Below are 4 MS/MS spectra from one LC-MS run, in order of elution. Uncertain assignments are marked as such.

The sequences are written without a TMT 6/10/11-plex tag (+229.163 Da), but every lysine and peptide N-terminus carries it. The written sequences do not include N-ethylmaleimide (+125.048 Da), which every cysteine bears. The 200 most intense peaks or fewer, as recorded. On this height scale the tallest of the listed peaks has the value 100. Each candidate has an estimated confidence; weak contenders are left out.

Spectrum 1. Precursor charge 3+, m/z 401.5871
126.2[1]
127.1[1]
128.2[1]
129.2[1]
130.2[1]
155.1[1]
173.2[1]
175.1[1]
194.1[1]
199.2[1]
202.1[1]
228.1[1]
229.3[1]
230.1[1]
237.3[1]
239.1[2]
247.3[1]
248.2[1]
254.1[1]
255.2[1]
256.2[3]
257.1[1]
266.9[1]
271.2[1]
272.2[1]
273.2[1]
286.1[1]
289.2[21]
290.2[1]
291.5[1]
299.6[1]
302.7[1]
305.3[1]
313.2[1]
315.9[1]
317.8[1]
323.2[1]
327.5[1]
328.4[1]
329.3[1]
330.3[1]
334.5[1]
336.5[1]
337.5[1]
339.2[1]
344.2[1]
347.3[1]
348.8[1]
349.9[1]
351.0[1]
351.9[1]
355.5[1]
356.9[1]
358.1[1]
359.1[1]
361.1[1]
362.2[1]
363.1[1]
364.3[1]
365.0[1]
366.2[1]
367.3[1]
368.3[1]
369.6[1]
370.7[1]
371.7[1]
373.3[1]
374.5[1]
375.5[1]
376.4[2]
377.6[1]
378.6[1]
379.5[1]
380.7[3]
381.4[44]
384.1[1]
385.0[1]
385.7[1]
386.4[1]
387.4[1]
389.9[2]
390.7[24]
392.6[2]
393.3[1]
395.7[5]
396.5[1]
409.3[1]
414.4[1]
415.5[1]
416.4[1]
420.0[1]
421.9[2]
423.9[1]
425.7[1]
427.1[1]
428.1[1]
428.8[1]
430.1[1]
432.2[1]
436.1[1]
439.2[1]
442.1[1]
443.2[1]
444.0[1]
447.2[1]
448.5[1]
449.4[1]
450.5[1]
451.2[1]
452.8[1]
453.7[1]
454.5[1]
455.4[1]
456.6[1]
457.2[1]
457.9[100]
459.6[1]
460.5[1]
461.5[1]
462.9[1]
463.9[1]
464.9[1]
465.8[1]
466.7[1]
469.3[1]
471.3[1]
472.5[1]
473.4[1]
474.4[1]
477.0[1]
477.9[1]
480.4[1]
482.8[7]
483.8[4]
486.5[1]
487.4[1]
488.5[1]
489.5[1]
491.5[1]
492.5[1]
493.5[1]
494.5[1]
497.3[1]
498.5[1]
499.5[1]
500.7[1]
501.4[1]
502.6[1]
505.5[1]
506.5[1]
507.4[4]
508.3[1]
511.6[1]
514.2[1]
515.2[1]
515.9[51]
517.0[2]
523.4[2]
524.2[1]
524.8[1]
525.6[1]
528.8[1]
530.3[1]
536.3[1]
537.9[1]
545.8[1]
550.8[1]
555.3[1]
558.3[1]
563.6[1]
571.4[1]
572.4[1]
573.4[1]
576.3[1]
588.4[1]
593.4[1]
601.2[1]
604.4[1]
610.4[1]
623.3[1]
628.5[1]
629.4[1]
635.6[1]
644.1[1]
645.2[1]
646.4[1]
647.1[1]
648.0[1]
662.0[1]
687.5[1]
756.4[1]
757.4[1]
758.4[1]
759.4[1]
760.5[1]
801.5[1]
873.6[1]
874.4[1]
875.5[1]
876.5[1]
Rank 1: no confident match

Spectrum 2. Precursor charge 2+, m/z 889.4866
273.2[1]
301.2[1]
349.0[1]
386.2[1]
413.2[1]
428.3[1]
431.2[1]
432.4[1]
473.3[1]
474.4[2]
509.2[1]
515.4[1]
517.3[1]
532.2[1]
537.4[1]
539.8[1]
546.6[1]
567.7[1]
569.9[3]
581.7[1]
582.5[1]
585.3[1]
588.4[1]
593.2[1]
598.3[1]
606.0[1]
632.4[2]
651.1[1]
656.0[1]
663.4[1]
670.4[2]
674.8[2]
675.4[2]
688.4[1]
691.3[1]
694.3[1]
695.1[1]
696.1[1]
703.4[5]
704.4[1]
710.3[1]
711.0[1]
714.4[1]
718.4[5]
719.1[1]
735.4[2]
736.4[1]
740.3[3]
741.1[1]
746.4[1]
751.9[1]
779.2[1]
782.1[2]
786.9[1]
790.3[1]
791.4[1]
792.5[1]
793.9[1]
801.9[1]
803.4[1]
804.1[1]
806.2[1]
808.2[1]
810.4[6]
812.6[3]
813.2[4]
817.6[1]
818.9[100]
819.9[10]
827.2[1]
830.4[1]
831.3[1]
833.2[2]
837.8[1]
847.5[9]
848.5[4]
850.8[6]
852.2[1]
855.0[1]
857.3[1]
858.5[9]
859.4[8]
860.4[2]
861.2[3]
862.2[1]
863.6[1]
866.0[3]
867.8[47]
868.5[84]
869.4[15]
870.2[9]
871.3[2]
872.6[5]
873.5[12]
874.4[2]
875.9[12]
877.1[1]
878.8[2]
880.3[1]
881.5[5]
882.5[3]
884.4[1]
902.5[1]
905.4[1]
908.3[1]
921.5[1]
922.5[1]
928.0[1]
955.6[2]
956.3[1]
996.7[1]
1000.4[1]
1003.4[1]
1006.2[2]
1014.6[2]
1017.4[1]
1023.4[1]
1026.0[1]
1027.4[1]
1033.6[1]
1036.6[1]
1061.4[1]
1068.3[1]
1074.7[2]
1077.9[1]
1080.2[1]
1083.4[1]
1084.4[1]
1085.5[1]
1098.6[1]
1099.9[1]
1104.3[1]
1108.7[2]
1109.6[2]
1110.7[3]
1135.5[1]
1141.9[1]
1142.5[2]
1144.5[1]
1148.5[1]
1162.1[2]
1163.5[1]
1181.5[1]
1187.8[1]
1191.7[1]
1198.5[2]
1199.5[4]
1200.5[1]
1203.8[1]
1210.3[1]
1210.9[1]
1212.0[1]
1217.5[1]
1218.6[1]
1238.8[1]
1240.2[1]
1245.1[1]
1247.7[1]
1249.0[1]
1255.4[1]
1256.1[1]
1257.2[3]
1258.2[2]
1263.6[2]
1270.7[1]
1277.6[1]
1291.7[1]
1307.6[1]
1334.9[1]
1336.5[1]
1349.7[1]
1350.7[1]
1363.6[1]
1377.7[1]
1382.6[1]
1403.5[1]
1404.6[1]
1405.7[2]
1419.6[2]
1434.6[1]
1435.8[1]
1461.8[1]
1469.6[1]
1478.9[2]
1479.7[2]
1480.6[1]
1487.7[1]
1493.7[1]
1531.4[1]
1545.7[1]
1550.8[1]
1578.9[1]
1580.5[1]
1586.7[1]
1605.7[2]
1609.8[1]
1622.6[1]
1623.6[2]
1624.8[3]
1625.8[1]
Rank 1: no peptide assigned

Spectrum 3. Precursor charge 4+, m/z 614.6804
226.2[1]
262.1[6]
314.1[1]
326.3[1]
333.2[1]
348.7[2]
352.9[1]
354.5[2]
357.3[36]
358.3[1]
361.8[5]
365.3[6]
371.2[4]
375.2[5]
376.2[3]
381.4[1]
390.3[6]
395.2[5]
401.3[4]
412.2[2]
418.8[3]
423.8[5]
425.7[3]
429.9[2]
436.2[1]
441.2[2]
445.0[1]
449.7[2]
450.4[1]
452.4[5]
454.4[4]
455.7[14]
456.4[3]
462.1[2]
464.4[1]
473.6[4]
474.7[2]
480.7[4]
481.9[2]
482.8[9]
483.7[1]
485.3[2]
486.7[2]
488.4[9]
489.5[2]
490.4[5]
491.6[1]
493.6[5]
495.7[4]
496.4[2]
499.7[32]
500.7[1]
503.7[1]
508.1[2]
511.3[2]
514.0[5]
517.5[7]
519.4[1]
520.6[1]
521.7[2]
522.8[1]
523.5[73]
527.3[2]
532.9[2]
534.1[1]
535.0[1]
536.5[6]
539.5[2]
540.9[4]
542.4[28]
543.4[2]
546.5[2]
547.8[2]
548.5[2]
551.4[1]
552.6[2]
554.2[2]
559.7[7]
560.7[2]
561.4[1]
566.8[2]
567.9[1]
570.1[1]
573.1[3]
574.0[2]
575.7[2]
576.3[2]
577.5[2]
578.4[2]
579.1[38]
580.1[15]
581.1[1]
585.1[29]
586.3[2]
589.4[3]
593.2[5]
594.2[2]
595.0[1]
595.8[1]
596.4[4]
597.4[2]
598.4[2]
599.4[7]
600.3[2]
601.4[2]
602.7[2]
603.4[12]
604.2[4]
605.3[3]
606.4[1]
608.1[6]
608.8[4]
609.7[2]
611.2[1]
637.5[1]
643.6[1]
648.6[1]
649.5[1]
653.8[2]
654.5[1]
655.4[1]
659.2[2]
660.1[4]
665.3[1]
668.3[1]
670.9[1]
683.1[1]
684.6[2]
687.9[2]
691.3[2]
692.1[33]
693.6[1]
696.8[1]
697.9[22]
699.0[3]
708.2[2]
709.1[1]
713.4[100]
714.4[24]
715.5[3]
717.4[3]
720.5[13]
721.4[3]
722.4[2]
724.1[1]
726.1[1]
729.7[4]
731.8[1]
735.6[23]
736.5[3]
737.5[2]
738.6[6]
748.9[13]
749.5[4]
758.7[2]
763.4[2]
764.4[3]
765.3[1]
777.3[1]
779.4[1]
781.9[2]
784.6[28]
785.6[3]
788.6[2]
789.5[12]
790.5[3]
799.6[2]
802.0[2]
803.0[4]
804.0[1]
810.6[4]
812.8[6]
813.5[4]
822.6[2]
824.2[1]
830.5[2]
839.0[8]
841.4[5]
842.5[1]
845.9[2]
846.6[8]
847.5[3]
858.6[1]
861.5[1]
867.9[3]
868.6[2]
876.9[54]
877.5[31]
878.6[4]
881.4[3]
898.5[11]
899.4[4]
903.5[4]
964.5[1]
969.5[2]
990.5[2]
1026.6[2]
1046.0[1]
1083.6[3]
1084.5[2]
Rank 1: unknown

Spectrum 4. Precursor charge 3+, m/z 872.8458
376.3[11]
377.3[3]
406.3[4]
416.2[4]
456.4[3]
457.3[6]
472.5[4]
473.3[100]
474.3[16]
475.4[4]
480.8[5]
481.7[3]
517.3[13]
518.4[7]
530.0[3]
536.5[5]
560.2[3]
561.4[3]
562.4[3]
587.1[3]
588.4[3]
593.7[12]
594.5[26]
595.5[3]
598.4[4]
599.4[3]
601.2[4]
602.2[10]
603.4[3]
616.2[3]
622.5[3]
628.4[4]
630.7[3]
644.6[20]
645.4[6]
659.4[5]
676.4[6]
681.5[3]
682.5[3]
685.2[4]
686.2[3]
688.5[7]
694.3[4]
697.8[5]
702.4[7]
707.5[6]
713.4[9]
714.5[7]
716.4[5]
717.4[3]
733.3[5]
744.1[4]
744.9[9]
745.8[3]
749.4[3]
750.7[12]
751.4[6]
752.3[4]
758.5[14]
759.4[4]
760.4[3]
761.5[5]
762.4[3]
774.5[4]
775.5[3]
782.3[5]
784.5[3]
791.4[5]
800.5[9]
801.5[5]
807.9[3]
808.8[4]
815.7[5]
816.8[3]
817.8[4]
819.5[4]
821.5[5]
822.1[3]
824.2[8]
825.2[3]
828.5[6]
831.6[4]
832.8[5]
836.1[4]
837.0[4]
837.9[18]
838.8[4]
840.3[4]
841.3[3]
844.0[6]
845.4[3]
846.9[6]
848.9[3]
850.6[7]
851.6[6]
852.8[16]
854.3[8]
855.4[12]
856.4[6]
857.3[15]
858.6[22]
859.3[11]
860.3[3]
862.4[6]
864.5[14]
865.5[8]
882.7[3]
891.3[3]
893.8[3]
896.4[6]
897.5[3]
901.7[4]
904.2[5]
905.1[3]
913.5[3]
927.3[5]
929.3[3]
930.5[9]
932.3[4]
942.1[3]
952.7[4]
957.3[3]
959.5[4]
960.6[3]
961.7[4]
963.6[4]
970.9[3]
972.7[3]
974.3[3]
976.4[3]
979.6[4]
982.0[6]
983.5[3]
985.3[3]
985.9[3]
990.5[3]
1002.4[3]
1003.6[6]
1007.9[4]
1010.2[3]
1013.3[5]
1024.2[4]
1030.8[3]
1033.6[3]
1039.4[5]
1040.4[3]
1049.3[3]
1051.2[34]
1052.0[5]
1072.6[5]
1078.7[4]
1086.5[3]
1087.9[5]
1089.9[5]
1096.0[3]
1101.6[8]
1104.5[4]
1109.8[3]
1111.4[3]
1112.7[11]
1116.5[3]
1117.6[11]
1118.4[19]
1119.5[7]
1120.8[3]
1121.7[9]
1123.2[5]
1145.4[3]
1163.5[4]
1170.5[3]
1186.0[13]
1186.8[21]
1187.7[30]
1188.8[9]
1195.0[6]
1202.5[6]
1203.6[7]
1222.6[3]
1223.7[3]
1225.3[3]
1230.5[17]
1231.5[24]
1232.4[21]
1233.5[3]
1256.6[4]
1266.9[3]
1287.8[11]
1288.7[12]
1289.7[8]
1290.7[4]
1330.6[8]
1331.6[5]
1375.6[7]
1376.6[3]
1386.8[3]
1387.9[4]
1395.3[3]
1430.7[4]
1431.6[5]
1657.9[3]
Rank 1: WTPVSMADLVTPEQVKK (confidence 0.98)
Theoretical neutral mass: 2615.4965 Da
Intensity explained: 12%
Bond coverage: 9 of 16
Organism: Mus musculus
Fragment assignments:
376.3,y1
377.3,y1 13C
416.2,b1
517.3,b2
644.6,y7^2
713.4,b4
750.7,y9^2
800.5,b5
801.5,b5 13C
1101.6,y16^2
1117.6,b8
1186.8,y6
1230.5,b9
1287.8,y7
1386.8,y8
1430.7,b11

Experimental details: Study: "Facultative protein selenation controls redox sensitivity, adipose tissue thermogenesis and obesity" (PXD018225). Taxonomy: Mus musculus. The study developed a mass spectrometric method to detect selenium incorporated into proteins in place of sulfur, focusing on thermogenic adipose tissue in mice. It examined facultative selenocysteine incorporation at cysteine sites such as UCP1 C253 and the effect of dietary selenium supplementation. Enzyme: trypsin. Fragmentation by CID; spectra measured on LTQ Orbitrap Velos. The fragment scans are low resolution (about ±0.5 m/z).